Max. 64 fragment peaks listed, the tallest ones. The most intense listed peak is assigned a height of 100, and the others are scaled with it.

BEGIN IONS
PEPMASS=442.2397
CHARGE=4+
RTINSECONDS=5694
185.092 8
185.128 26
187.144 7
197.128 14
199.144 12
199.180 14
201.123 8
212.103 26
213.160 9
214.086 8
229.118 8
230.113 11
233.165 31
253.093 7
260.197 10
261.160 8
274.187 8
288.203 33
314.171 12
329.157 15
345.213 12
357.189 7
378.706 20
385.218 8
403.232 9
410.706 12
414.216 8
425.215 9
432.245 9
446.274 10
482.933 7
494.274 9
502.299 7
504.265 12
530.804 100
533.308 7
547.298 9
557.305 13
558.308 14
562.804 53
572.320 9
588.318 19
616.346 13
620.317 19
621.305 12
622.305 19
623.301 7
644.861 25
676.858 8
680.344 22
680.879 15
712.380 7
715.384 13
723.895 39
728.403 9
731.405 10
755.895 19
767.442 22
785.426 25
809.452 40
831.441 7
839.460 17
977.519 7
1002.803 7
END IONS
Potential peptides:
- LAASALDHRPEVM(ox)LAR (99%)
Mods: oxidation on M13 | Elemental formula: C75H128N24O23S | Matched intensity: 37% | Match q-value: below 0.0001 | Protein's organism: Chlorobaculum tepidum
Interpreted peaks:
b2: 185.13
y8(2+): 494.27
y13(3+): 504.27
y9-CH4SO(2+): 530.80
y9(2+): 562.80
y5-NH3: 588.32
y10(2+): 620.32
y11-CH4SO(2+): 644.86
y11(2+): 676.86
y12(2+): 712.38
y13-CH4SO(2+): 723.90
y13(2+): 755.90
y7-CH4SO: 767.44
y7: 831.44

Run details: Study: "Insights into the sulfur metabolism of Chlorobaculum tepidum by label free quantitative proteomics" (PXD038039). The sample was sourced from Chlorobaculum tepidum TLS. The sample: material: whole cell lysate; time: 40 hours post incubation. The digesting enzyme was trypsin. Fragmentation was done with HCD.